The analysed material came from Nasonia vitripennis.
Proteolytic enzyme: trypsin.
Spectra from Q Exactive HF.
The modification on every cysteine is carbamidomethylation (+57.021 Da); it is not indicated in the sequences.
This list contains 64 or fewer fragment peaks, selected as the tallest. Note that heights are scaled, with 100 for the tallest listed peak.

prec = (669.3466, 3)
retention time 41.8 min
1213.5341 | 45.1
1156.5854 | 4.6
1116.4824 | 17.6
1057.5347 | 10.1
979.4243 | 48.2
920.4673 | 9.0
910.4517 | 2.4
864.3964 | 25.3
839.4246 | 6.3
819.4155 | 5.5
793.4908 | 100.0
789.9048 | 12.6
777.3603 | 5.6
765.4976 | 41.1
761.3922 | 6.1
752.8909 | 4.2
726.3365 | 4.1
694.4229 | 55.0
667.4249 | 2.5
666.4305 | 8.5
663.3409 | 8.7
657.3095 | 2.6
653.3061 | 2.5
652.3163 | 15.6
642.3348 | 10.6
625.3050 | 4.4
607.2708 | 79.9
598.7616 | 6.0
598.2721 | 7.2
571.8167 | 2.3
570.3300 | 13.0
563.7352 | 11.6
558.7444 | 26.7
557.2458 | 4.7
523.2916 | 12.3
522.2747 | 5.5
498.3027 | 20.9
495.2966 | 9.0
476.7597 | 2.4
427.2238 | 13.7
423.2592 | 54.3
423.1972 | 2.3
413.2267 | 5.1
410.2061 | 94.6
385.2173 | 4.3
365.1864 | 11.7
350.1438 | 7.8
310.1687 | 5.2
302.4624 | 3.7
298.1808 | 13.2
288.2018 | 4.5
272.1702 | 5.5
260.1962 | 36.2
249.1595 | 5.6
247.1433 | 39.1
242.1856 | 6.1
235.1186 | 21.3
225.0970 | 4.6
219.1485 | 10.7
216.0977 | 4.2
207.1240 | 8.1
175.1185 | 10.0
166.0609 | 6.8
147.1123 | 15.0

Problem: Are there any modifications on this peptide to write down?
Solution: No modification to report.

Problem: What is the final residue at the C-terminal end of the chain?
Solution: Arginine (R).

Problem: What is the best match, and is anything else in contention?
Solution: RVELPVVPHDSCQNSLR (0.99)

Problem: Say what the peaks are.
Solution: y1 (175.1185); PH-CO internal (207.1240); PH internal (235.1186); y2 (288.2018); b5(2+) (298.1808); PHD internal (350.1438); b3 (385.2173); b4 (498.3027); y9(2+) (558.7444); b10(2+) (571.8167); y10-NH3(2+) (598.7616); y10(2+) (607.2708); prec-H2O(3+) (663.3409); a6 (666.4305); b6 (694.4229); a7 (765.4976); y6 (777.3603); b7 (793.4908); y7 (864.3964); y8 (979.4243); y9 (1116.4824); y10 (1213.5341)

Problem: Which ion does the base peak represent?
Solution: The ion b7 gives the peak at m/z 793.4908; it corresponds to the first 7 residues (RVELPVV), charge 1+.

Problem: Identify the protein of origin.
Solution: Phenoloxidase-activating factor 2 (100114842, A0A7M6ULQ6), residues 321 to 337.